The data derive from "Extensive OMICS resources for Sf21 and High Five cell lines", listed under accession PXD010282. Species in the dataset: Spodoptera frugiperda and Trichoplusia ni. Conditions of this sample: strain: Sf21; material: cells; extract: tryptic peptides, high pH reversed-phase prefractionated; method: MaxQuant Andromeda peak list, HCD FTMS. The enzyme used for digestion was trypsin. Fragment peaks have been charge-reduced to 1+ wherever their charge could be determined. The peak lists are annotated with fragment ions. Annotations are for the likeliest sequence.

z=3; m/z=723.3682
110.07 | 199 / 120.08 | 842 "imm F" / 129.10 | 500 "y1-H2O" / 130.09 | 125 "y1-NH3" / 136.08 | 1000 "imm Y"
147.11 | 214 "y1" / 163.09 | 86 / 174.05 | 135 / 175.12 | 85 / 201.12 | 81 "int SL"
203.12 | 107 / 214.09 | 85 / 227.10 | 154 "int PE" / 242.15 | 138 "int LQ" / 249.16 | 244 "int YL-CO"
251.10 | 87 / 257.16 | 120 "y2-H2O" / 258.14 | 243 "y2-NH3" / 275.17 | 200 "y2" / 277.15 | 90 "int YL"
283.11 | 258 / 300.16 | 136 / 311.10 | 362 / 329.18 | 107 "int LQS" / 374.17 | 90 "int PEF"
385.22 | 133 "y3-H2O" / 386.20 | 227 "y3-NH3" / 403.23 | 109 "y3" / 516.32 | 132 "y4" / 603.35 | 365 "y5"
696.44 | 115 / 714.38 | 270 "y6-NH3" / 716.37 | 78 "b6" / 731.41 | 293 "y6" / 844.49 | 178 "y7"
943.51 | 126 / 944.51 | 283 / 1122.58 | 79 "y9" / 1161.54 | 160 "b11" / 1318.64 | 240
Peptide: VKDPEFTSAADYLQSLQQK
Estimated probability: 99%
Monoisotopic mass: 2167.0797 Da | Intensity explained: 73% | Precursor neutral mass: 2167.083 Da | Order not shown by the fragments: V1-F6, T7-A10